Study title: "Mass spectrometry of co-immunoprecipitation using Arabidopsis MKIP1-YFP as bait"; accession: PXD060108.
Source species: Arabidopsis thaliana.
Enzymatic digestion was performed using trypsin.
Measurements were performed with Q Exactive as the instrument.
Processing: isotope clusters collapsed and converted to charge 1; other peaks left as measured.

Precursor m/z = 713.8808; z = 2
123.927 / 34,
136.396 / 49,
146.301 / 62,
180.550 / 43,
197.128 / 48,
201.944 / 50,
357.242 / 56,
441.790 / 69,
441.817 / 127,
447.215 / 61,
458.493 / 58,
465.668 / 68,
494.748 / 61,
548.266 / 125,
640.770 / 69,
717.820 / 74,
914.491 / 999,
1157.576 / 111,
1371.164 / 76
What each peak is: [(197.128, "int. PV"), (447.215, "y4"), (548.266, "y5"), (914.491, "y9"), (1157.576, "y11")]
ID: GVINEPVGITDQGK - highly likely
PTMs: none; Molecular formula: C61H103N17O22; Share of listed intensity explained: 60%; Bond coverage: 4 of 13; Order taken from the database: G1-I3, N4-E5, P6-I9, D11-K14